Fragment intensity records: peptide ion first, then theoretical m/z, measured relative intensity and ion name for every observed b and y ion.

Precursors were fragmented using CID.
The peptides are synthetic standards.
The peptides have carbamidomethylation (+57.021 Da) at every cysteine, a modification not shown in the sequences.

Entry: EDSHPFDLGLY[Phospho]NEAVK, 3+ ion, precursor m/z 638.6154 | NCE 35
245.08 | 2 = b(2),
246.18 | 4 = y(2),
283.61 | 1 = b(5)^2+,
317.22 | 3 = y(3),
357.15 | 4 = b(6)^2+,
402.17 | 3 = y(6)^2+,
414.66 | 2 = b(7)^2+,
446.26 | 4 = y(4),
458.71 | 55 = y(7)^2+,
469.17 | 3 = b(4),
471.20 | 4 = b(8)^2+,
487.22 | 100 = y(8)^2+,
499.71 | 13 = b(9)^2+,
543.77 | 26 = y(9)^2+,
556.26 | 22 = b(10)^2+,
560.30 | 24 = y(5),
566.22 | 2 = b(5),
601.28 | 12 = y(10)^2+,
674.81 | 2 = y(11)^2+,
677.77 | 4 = b(11)^2+,
713.29 | 2 = b(6),
723.34 | 8 = y(12)^2+,
734.79 | 2 = b(12)^2+,
791.87 | 7 = y(13)^2+,
799.31 | 3 = b(13)^2+,
803.33 | 93 = y(6),
828.32 | 14 = b(7),
834.83 | 6 = b(14)^2+,
835.38 | 12 = y(14)^2+,
884.37 | 13 = b(15)^2+,
892.90 | 3 = y(15)^2+,
916.42 | 15 = y(7),
941.40 | 15 = b(8),
973.44 | 16 = y(8),
998.42 | 15 = b(9),
1111.51 | 3 = b(10)

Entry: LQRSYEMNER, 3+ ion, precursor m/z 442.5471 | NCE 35
152.58 | 1 = y(2)^2+,
175.12 | 12 = y(1),
199.63 | 9 = b(3)^2+,
209.61 | 3 = y(3)^2+,
242.15 | 17 = b(2),
243.15 | 4 = b(4)^2+,
275.13 | 24 = y(4)^2+,
304.16 | 20 = y(2),
324.68 | 15 = b(5)^2+,
339.65 | 4 = y(5)^2+,
389.20 | 35 = b(6)^2+,
398.25 | 10 = b(3),
418.20 | 77 = y(3),
421.18 | 10 = y(6)^2+,
454.72 | 9 = b(7)^2+,
485.28 | 11 = b(4),
511.74 | 6 = b(8)^2+,
542.75 | 100 = y(8)^2+,
549.24 | 91 = y(4),
576.26 | 6 = b(9)^2+,
606.77 | 93 = y(9)^2+,
648.35 | 19 = b(5),
678.29 | 37 = y(5),
777.39 | 19 = b(6),
908.43 | 3 = b(7)

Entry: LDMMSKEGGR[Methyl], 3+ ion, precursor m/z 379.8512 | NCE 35
229.12 | 15 = b(2),
280.66 | 1 = y(5)^2+,
303.18 | 4 = y(3),
324.18 | 12 = y(6)^2+,
353.67 | 2 = b(6)^2+,
360.16 | 2 = b(3),
389.70 | 14 = y(7)^2+,
418.19 | 2 = b(7)^2+,
432.22 | 4 = y(4),
446.70 | 2 = b(8)^2+,
455.22 | 100 = y(8)^2+,
512.73 | 57 = y(9)^2+

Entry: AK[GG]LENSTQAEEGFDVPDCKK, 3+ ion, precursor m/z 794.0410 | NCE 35
314.18 | 10 = b(2),
324.16 | 3 = y(5)^2+,
373.70 | 7 = y(6)^2+,
427.27 | 12 = b(3),
431.21 | 4 = y(7)^2+,
435.24 | 12 = y(3),
504.74 | 2 = y(8)^2+,
529.27 | 1 = b(9)^2+,
533.26 | 5 = y(9)^2+,
550.27 | 2 = y(4),
556.31 | 7 = b(4),
593.79 | 2 = b(10)^2+,
597.78 | 7 = y(10)^2+,
647.32 | 54 = y(5),
658.31 | 3 = b(11)^2+,
662.30 | 3 = y(11)^2+,
670.35 | 5 = b(5),
686.82 | 4 = b(12)^2+,
697.82 | 3 = y(12)^2+,
746.39 | 28 = y(6),
757.38 | 7 = b(6),
760.35 | 3 = b(13)^2+,
761.85 | 8 = y(13)^2+,
812.37 | 4 = y(14)^2+,
817.87 | 5 = b(14)^2+,
855.89 | 14 = y(15)^2+,
858.43 | 5 = b(7),
861.41 | 13 = y(7),
867.40 | 4 = b(15)^2+,
912.91 | 26 = y(16)^2+,
915.93 | 1 = b(16)^2+,
973.44 | 2 = b(17)^2+,
977.43 | 43 = y(17)^2+,
986.49 | 6 = b(8),
1008.48 | 5 = y(8),
1033.97 | 100 = y(18)^2+,
1053.46 | 2 = b(18)^2+,
1057.53 | 6 = b(9),
1065.50 | 14 = y(9),
1117.51 | 2 = b(19)^2+,
1186.57 | 4 = b(10),
1194.55 | 5 = y(10),
1315.61 | 2 = b(11),
1323.59 | 2 = y(11),
1372.63 | 1 = b(12),
1394.63 | 2 = y(12),
1634.73 | 3 = b(14),
1733.80 | 2 = b(15)

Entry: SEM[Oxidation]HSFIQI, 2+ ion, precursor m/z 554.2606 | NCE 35
260.16 | 10 = y(2),
373.24 | 3 = y(3),
424.68 | 9 = b(7)^2+,
488.71 | 100 = b(8)^2+,
501.18 | 2 = b(4),
510.74 | 3 = y(8)^2+,
520.31 | 2 = y(4),
588.21 | 1 = b(5),
735.28 | 6 = b(6),
848.36 | 39 = b(7),
891.44 | 1 = y(7),
976.42 | 9 = b(8)

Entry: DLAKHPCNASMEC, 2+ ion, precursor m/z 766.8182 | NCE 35
229.12 | 3 = b(2),
300.16 | 4 = b(3),
308.09 | 8 = y(2),
428.25 | 3 = b(4),
439.13 | 8 = y(3),
504.24 | 3 = b(9)^2+,
526.16 | 7 = y(4),
547.76 | 86 = b(10)^2+,
553.20 | 1 = y(9)^2+,
565.31 | 9 = b(5),
597.20 | 6 = y(5),
613.28 | 15 = b(11)^2+,
617.24 | 7 = y(10)^2+,
652.76 | 19 = y(11)^2+,
662.36 | 6 = b(6),
677.80 | 70 = b(12)^2+,
709.30 | 64 = y(12)^2+,
711.24 | 10 = y(6),
822.39 | 8 = b(7),
871.27 | 7 = y(7),
936.44 | 14 = b(8),
968.33 | 100 = y(8),
1007.47 | 34 = b(9),
1094.50 | 20 = b(10),
1105.39 | 25 = y(9),
1225.55 | 37 = b(11),
1233.48 | 8 = y(10),
1304.52 | 4 = y(11),
1354.59 | 24 = b(12)

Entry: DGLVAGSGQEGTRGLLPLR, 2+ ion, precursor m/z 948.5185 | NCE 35
385.21 | 3 = b(4),
491.81 | 2 = y(9)^2+,
498.34 | 1 = y(4),
668.45 | 4 = y(6),
756.42 | 1 = y(15)^2+,
891.01 | 100 = y(18)^2+,
982.62 | 4 = y(9),
1228.59 | 1 = b(13),
1398.70 | 1 = b(15),
1511.83 | 3 = y(15),
1721.92 | 2 = b(18)

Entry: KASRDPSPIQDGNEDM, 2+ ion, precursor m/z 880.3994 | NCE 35
443.27 | 5 = b(4),
508.17 | 1 = y(4),
540.79 | 9 = b(10)^2+,
558.30 | 85 = b(5),
565.19 | 7 = y(5),
598.31 | 21 = b(11)^2+,
626.82 | 1 = b(12)^2+,
655.35 | 2 = b(6),
680.22 | 6 = y(6),
683.84 | 7 = b(13)^2+,
737.32 | 1 = y(13)^2+,
742.38 | 10 = b(7),
748.36 | 24 = b(14)^2+,
780.83 | 3 = y(14)^2+,
805.87 | 100 = b(15)^2+,
808.28 | 15 = y(7),
816.35 | 54 = y(15)^2+,
839.44 | 4 = b(8),
921.36 | 1 = y(8),
952.52 | 21 = b(9),
1018.41 | 24 = y(9),
1080.58 | 21 = b(10),
1105.45 | 2 = y(10),
1195.61 | 50 = b(11),
1202.50 | 61 = y(11),
1252.63 | 2 = b(12),
1317.53 | 3 = y(12),
1473.63 | 1 = y(13),
1560.66 | 3 = y(14),
1631.70 | 3 = y(15)

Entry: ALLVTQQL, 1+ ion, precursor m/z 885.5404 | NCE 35
260.16 | 4 = y(2),
298.21 | 7 = b(3),
388.22 | 9 = y(3),
397.28 | 14 = b(4),
489.27 | 31 = y(4),
498.33 | 14 = b(5),
588.34 | 18 = y(5),
626.39 | 54 = b(6),
701.42 | 17 = y(6),
754.45 | 100 = b(7)